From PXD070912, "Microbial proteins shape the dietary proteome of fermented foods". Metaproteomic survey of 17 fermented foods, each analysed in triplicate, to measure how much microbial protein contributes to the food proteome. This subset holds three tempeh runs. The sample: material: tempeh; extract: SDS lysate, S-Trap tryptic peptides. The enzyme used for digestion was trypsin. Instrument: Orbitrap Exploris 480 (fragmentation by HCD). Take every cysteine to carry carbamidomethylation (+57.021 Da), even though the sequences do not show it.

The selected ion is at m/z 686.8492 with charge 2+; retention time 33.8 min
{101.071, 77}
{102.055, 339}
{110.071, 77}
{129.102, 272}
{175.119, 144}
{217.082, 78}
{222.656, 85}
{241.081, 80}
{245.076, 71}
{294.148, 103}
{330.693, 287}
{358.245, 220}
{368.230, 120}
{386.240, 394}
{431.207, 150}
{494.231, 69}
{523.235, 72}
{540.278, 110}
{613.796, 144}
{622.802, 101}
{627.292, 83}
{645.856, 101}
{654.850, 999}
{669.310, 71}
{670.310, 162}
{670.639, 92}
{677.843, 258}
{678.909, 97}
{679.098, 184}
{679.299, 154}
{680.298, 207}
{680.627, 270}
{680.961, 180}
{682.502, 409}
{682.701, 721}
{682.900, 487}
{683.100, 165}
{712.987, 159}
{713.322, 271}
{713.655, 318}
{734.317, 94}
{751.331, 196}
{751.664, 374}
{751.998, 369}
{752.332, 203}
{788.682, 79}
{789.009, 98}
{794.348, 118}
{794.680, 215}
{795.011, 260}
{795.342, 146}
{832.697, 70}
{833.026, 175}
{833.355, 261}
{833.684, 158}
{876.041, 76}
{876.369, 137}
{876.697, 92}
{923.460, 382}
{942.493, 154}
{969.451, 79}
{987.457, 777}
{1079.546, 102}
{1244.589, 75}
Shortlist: {"KGSIPGVTSDHM(ox)K": "99%"}
PTMs: oxidation on M12
Molecular formula: C57H97N17O20S
Calculated monoisotopic mass: 1371.6816 Da
Error: +1.6 ppm
Matched intensity: 36%
Neutral mass: 1371.684 Da
Order taken from the database: G2-I4, P5-V7, T8-D10
Assignments:
imm. H 110.071
y1-H2O 129.102
y2 294.148
a4 358.245
b4-H2O 368.230
b4 386.240
y3 431.207
y9++ 494.231
b11++ 540.278
b12++ 613.796
y12++ 622.802
parent-CH4SO++ 654.850
parent-H2O++ 677.843
y6 734.317
y9-CH4SO 923.460
b10 942.493
y9-H2O 969.451
y9 987.457
b11 1079.546
y12 1244.589